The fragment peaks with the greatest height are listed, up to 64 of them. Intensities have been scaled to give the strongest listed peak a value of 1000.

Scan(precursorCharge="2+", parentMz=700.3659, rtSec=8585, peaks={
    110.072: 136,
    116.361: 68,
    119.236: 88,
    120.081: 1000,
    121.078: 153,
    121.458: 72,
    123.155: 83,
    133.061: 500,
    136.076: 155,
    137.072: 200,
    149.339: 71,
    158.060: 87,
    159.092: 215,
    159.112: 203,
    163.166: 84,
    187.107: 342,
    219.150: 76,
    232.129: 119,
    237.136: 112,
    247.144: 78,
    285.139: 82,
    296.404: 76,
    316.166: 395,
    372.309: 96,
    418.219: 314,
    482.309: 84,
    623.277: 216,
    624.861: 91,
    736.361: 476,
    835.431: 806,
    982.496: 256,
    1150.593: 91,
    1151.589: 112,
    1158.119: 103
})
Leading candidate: HVAEADIVFVSVN, high
Mods: none; Chemical formula: C63H98N16O20; Monoisotopic mass: 1398.7143 Da; Mass error: +2.1 ppm; Explained intensity: 69%; Precursor neutral mass: 1398.717 Da; Termini: one end was not made by the enzyme
Peaks accounted for:
110.07	imm(H)
120.08	imm(F)
133.06	y1+
159.11	internal VS-CO
187.11	internal VS
219.15	internal VF-CO
232.13	y2+
237.14	b2+
247.14	internal VF
418.22	b8++
623.28	b6+
736.36	b7+
835.43	b8+
982.50	b9+
1150.59	b11-H2O+
1151.59	b11-H2O+ M+1

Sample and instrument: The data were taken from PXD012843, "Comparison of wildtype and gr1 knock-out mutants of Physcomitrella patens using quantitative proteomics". Sample: Physcomitrium patens. The sample: material: protonema; treatment: high light; time: 1 h; mixed genotypes: wild type background (plastid roGFP2 sensor line) and gr1 knockout. The proteins underwent trypsin digestion. Run on Q Exactive, fragmented with HCD.